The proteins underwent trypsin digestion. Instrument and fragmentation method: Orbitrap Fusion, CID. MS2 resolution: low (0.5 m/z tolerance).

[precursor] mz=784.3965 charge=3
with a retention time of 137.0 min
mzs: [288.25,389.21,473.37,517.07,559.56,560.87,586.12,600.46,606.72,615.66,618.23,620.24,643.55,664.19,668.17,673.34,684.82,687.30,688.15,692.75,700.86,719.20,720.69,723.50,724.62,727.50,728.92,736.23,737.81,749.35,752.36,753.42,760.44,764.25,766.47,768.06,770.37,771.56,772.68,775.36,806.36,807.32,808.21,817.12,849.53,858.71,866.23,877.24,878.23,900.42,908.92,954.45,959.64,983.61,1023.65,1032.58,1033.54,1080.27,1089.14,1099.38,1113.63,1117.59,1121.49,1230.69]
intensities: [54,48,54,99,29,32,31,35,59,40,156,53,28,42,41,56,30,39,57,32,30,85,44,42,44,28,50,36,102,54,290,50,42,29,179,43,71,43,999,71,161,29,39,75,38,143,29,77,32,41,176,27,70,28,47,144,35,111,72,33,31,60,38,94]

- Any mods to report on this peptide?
  The answer is yes: a TMT 6/10/11-plex tag on the N-terminus.

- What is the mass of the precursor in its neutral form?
  Using (m/z − 1.00728) × 3, the mass is 2350.168 Da.

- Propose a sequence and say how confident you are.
  (+229.16)-WLEDWGTLDEASTTQTIR
Reliability: secure

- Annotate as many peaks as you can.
  288.25 y2 | 389.21 y3 | 517.07 y4 | 618.23 y5 | 719.20 y6 | 806.36 y7 | 877.24 y8 | 1121.49 y10 | 1117.59 b7 | 1230.69 b8 | 673.34 b9++ | 737.81 b10++ | 1032.58 b16++ | 908.92 b14-H2O++ | 1080.27 b17-H2O++ | 807.32 y7 13C | 878.23 y8 13C

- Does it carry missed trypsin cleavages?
  Count: 0.

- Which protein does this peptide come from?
  Uncharacterized protein (PAPYR_9021, A0ABQ8U9E3), residues 317 to 334.

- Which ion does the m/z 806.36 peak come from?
  The annotation at m/z 806.36 is y7, which stands for the last 7 residues (STTQTIR), charge 1+.